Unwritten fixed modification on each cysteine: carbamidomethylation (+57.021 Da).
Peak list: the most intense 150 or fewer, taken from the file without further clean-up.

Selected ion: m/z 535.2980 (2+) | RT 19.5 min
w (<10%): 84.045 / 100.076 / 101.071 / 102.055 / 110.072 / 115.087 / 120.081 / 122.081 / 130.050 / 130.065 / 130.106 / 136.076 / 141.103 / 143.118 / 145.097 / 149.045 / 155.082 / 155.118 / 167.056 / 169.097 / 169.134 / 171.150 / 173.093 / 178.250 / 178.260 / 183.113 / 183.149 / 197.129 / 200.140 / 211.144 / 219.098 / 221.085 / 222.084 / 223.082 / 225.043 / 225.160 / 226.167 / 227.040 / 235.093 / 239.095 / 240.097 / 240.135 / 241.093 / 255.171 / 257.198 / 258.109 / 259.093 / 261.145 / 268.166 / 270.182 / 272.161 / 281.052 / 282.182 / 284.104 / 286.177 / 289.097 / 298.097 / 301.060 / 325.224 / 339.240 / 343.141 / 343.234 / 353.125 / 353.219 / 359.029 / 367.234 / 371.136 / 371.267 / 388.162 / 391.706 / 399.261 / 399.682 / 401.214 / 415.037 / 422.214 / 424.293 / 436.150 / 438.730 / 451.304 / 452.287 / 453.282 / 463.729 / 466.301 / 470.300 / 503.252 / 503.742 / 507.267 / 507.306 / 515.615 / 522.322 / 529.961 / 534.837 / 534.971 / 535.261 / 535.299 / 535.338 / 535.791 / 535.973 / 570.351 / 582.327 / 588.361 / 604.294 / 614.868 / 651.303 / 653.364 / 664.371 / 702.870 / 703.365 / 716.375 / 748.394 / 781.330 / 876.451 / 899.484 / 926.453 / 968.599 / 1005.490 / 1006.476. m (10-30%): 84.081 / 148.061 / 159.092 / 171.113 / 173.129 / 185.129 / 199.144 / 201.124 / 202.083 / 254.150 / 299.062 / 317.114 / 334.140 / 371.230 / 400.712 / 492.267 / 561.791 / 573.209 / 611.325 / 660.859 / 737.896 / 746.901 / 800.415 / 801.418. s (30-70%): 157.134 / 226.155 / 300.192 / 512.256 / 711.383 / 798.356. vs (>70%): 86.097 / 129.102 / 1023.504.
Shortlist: {"VAVPVKQEAE": 0.90}
Elemental formula: C47H80N12O16
Calculated monoisotopic mass: 1068.5815 Da
Cleavages seen: 6 of 9
From protein: Zinc finger protein 444 (ZNF444, Q8N0Y2)
Location: 3-12
Organism: Homo sapiens
Precursor neutral mass: 1068.581 Da
Stretches of unproven order: V1-A2, K6-E8
Peak assignments:
imm(E-H2O): 84.045
imm(K-NH3): 84.081
imm(Q): 101.071
imm(E): 102.055
y1-H2O: 130.050
a2: 143.118
y1: 148.061
b2: 171.113
y2: 219.098
b3: 270.182
a4: 339.240
b7-NH3^2: 353.219
b4: 367.234
y7-H2O^2: 391.706
y7^2: 400.712
y7^2+i: 401.214
b5: 466.301
precursor^2: 535.299
y5: 604.294
y6: 703.365
y7: 800.415
y7+i: 801.418
y8: 899.484

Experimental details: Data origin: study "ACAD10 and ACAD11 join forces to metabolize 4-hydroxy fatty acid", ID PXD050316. Organism: Homo sapiens. Experimental condition: material: cell lysate affinity pull-down; extract: anti-HA pull-down. Proteins were digested with Glu-C. Measured on Orbitrap Fusion Lumos (HCD).